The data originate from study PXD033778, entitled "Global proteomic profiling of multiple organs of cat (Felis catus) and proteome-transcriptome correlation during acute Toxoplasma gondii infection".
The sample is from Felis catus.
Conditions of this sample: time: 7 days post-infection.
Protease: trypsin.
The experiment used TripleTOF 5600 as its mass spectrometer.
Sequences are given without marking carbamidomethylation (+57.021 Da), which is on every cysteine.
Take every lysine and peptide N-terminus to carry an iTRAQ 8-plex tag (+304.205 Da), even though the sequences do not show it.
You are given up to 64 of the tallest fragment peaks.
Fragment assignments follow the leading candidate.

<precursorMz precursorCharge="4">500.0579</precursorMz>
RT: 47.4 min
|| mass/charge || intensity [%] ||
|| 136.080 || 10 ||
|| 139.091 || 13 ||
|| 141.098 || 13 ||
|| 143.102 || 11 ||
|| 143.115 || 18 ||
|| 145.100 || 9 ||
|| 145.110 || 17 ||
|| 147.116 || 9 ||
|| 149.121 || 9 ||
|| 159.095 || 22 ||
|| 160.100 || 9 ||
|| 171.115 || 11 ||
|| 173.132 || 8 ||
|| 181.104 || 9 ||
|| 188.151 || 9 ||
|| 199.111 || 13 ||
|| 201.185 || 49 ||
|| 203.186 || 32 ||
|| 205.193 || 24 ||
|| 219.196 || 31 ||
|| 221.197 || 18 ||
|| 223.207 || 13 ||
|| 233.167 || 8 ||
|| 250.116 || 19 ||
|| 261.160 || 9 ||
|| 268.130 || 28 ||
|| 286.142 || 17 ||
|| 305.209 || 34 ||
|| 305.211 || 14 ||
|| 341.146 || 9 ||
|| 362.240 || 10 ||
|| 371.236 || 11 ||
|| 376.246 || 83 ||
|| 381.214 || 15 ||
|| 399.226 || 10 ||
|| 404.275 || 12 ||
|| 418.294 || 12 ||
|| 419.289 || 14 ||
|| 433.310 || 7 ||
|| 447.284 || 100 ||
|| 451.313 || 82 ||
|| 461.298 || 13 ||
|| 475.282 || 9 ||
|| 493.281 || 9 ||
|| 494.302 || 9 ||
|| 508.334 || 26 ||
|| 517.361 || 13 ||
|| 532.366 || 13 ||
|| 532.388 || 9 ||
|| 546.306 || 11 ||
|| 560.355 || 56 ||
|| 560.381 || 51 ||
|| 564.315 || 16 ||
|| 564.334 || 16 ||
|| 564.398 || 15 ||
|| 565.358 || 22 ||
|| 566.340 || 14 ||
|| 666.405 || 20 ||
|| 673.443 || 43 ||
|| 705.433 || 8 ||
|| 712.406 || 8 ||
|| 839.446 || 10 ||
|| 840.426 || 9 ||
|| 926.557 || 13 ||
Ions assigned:
  305.211 cleaved tag
  376.246 b1
  419.289 a2
  447.284 b2
  451.313 y1
  532.366 a3
  565.358 y2
  666.405 y3
  673.443 b4
  926.557 y5
Best candidate: AAILPTSIFLTNK
Reliability: 99%
Modifications: only the fixed ones
Elemental formula: C79[13C]14H157N21[15N]2O24
Theoretical neutral mass: 1996.2182 Da
Explained intensity: 32%
Source protein: Protein arginine N-methyltransferase 5 (PRMT5, A0ABI7XKM1)
Position in protein: 228-240
Neutral mass: 1996.202 Da
Order taken from the database: P5-I8, F9-L10